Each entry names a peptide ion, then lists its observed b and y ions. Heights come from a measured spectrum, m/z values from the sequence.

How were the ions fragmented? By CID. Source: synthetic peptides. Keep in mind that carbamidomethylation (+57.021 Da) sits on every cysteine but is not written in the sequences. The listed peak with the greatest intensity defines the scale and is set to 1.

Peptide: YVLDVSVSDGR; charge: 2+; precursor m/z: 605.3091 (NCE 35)
```
232.140;0.08 y2
263.139;0.28 b2
347.167;0.16 y3
376.223;0.07 b3
434.199;0.32 y4
474.243;0.14 y9^2
491.250;0.17 b4
523.777;0.01 y10^2
533.268;0.16 y5
590.318;0.35 b5
620.300;0.76 y6
677.350;0.08 b6
719.368;0.24 y7
776.419;0.08 b7
834.395;0.41 y8
863.451;0.09 b8
947.479;1.00 y9
978.478;0.07 b9
1046.548;0.02 y10
```

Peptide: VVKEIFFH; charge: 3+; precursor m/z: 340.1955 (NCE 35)
```
156.077;0.52 y1
199.144;0.09 b2
225.610;0.08 y3^2
228.644;0.04 b4^2
282.152;0.02 y4^2
285.186;0.04 b5^2
303.145;0.08 y2
327.239;0.01 b3
358.721;0.02 b6^2
410.721;0.52 y6^2
450.214;0.19 y3
456.282;0.02 b4
460.255;1.00 y7^2
563.298;0.02 y4
569.366;0.02 b5
692.340;0.04 y5
```

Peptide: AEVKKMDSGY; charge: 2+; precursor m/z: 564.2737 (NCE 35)
```
182.081;0.06 y1
201.087;0.11 b2
239.103;0.04 y2
300.155;0.03 b3
326.135;0.05 y3
401.710;0.03 b7^2
414.700;0.04 y7^2
441.162;0.03 y4
445.226;0.01 b8^2
464.234;1.00 y8^2
473.737;0.05 b9^2
528.755;0.04 y9^2
556.345;0.08 b5
572.202;0.02 y5
687.386;0.05 b6
700.297;0.25 y6
802.413;0.14 b7
828.392;0.23 y7
889.445;0.02 b8
927.460;0.16 y8
946.466;0.03 b9
```

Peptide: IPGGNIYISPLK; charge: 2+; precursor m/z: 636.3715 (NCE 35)
```
211.144;0.01 b2
260.197;0.02 y2
357.250;0.04 y3
360.718;0.01 y6^2
439.230;0.04 b5
444.282;0.13 y4
502.792;0.01 y9^2
531.303;0.03 y10^2
552.314;0.04 b6
557.366;0.09 y5
579.830;1.00 y11^2
715.377;0.06 b7
720.429;0.07 y6
828.461;0.10 b8
833.513;0.04 y7
915.493;0.01 b9
947.556;0.01 y8
1004.578;0.01 y9
1061.599;0.07 y10
1125.630;0.04 b11
1158.652;0.03 y11
```

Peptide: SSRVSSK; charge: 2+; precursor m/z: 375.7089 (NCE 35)
```
147.113;0.48 y1
175.071;0.15 b2
234.145;0.15 y2
259.140;0.02 b5^2
288.677;0.05 y5^2
302.656;0.04 b6^2
321.177;0.12 y3
331.172;0.25 b3
332.193;0.15 y6^2
420.245;0.11 y4
430.241;0.18 b4
517.273;0.48 b5
576.346;0.15 y5
604.305;1.00 b6
663.378;0.02 y6
```

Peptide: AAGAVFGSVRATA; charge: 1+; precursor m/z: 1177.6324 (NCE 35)
```
370.208;0.01 b5
418.241;0.05 y4
517.277;0.06 b6
574.298;0.02 b7
604.341;0.03 y6
661.330;0.12 b8
760.399;0.05 b9
808.431;0.06 y8
907.500;0.05 y9
916.500;0.53 b10
987.537;0.11 b11
1035.558;0.10 y11
1088.585;0.84 b12
1106.595;1.00 y12
```

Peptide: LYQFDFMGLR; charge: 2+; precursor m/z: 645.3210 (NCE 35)
```
277.155;0.23 b2
288.203;0.04 y2
345.224;0.33 y3
369.684;0.01 y6^2
405.213;0.29 b3
476.265;0.21 y4
507.247;0.63 y8^2
552.282;0.16 b4
588.779;0.11 y9^2
623.333;0.35 y5
667.309;0.12 b5
738.360;0.41 y6
814.377;0.09 b6
885.429;1.00 y7
945.417;0.16 b7
1002.439;0.03 b8
1013.487;0.79 y8
1115.523;0.09 b9
1176.551;0.02 y9
```